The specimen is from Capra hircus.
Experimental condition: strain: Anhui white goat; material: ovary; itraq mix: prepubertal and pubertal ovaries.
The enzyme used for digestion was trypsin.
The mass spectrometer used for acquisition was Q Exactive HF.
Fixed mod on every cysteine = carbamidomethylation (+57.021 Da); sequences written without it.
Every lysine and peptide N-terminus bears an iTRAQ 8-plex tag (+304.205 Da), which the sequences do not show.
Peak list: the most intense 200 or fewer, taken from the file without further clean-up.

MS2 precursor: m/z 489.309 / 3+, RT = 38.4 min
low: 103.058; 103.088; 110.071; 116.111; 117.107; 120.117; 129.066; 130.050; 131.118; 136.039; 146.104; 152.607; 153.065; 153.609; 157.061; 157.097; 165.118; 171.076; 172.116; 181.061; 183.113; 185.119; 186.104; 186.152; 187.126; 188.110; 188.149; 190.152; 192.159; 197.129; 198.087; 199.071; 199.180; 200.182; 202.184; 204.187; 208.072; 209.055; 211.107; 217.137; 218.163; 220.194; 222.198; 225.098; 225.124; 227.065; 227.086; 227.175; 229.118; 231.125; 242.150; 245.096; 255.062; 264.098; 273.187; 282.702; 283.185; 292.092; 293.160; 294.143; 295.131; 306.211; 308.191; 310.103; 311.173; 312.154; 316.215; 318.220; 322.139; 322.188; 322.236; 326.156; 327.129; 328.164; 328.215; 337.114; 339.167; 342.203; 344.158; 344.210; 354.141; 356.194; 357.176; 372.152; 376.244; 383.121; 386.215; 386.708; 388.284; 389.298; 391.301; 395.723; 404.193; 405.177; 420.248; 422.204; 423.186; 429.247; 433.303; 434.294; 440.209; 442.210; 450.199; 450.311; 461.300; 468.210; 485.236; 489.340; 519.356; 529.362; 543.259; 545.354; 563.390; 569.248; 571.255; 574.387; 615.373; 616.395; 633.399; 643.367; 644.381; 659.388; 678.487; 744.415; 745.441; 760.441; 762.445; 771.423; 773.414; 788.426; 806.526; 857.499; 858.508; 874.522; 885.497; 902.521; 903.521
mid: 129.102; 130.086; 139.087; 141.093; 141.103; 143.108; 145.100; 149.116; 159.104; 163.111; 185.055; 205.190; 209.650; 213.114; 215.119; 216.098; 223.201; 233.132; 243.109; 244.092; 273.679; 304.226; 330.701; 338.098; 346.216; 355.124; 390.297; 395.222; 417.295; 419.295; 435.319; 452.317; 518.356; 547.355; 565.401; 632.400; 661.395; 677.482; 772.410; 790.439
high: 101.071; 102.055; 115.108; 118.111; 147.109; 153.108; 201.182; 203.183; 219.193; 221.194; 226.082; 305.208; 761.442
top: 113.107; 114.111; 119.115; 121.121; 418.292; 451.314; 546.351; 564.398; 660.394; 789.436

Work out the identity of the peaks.
451.314 y1, 564.398 y2, 282.702 y2 2+, 677.482 y3, 806.526 y4, 418.292 b1, 546.351 b2, 660.394 b3, 789.436 b4, 902.521 b5, 433.303 y1-H2O, 434.294 y1-NH3, 643.367 b3-NH3, 771.423 b4-H2O, 772.410 b4-NH3, 885.497 b5-NH3, 390.297 a1, 518.356 a2, 632.400 a3, 761.442 a4, 874.522 a5, 199.180 IL-CO internal, 216.098 NE-CO internal, 226.082 NE-H2O internal, 227.175 IL internal, 243.109 QN internal, 244.092 NE internal, 339.167 NEI-H2O internal, 357.176 NEI internal, 101.071 Q immonium, 102.055 E immonium, 305.208 cleaved tag, 113.107 tag reporter, 114.111 tag reporter, 115.108 tag reporter, 116.111 tag reporter, 117.107 tag reporter, 118.111 tag reporter, 119.115 tag reporter, 120.117 tag reporter, 121.121 tag reporter, 103.058 E immonium iso1, 200.182 IL-CO internal iso1, 227.086 NE-H2O internal iso1, 245.096 NE internal iso1, 306.211 cleaved tag iso1, 391.301 a1 iso1, 419.295 b1 iso1, 452.317 y1 iso1, 519.356 a2 iso1, 547.355 b2 iso1, 565.401 y2 iso1, 633.399 a3 iso1, 661.395 b3 iso1, 678.487 y3 iso1, 762.445 a4 iso1, 773.414 b4-NH3 iso1, 790.439 b4 iso1, 903.521 b5 iso1

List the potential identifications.
LQNEILK [almost certain]

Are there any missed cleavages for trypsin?
Zero.

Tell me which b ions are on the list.
b1, b2, b3, b4 and b5.

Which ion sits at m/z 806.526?
The signal at m/z 806.526 corresponds to y4, namely the last 4 residues (EILK), charge 1+.

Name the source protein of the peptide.
Cytoskeleton associated protein 4 (CKAP4, A0A452FAH1), residues 197 to 203 (not unique: other genes encoding it, 1).